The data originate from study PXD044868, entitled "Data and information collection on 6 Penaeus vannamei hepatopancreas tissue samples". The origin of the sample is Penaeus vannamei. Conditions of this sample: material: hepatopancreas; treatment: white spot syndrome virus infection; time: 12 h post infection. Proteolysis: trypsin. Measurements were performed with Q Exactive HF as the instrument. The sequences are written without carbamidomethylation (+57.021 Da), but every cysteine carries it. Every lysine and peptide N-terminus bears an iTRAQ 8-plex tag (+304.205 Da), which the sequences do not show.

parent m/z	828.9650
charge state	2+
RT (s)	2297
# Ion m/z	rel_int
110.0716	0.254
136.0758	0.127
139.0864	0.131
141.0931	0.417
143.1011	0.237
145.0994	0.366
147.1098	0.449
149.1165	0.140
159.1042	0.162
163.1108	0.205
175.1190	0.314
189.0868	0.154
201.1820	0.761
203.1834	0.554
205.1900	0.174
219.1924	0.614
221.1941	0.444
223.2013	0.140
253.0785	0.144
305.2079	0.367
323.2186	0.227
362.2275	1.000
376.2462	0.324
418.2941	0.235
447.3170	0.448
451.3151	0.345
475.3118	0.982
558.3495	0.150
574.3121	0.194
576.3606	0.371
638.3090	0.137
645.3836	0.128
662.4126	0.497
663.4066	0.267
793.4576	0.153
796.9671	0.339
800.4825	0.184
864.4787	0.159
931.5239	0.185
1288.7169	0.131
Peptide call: AM[Oxidation]DLLMPNK
How sure: fairly confident
PTMs: oxidation on M2
Molecular formula: C58[13C]14H125N17[15N]2O20S2
Monoisotopic mass: 1655.9200 Da
Error: -2.8 ppm
Share of listed intensity explained: 21%
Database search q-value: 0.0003
Residues whose order the peaks leave open: M2-D3, P7-N8
Peaks accounted for:
m/z 376.2462: b1
m/z 451.3151: y1
m/z 574.3121: b3-CH4SO
m/z 638.3090: b3
m/z 645.3836: y3-NH3
m/z 662.4126: y3
m/z 793.4576: y4
m/z 796.9671: p-CH4SO++
m/z 800.4825: b5-CH4SO
m/z 864.4787: b5
m/z 931.5239: b6-CH4SO